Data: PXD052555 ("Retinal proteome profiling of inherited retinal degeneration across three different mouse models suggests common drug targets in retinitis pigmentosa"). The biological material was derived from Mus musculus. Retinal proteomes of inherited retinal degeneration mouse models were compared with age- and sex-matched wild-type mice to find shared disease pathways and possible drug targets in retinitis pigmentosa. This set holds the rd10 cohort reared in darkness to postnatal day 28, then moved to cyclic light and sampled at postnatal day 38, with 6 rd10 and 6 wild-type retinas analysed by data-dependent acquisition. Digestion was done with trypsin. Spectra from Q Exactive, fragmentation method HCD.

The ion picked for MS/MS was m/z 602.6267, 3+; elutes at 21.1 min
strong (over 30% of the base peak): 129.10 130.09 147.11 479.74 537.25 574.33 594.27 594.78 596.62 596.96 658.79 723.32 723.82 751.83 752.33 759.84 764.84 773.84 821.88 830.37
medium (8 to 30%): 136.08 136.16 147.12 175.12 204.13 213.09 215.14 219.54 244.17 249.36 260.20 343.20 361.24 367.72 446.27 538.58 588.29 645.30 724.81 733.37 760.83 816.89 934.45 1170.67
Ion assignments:
| m/z | ion |
|---|---|
| 147.11 | y1 +K |
| 260.20 | y2 +I |
| 361.24 | y3 +T |
| 733.37 | y6 +NEE |
| 479.74 | b9^2+ |
| 537.25 | b10^2+ +D |
| 594.27 | b11^2+ +N |
| 658.79 | b12^2+ +E |
| 723.32 | b13^2+ +E |
| 773.84 | b14^2+ +T |
| 830.37 | b15^2+ +I |
| 129.10 | y1-H2O |
| 130.09 | y1-NH3 |
| 764.84 | b14-H2O^2+ |
| 821.88 | b15-NH3^2+ |
| 596.62 | parent-H2O^3+ |
| 596.96 | parent-NH3^3+ |
| 215.14 | int(TI) |
| 594.78 | b11^2+ iso1 |
| 723.82 | b13^2+ iso1 |
Possible peptides:
#1 RGETSGRVDDNEETIK: strong, 90%
Modified residues: none | Elemental formula: C71H120N24O31 | Monoisotopic mass: 1804.8551 Da | Precursor mass error: +1.7 ppm | Matched intensity: 69% | Cleavages seen: 7 of 15 | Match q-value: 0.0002 | From protein: Adenylate kinase isoenzyme 1 (Ak1, Q9R0Y5) | Residues: 132-147 | Protein's organism: Mus musculus | Precursor neutral mass: 1804.858 Da | Residues the ladder does not order: R1-D9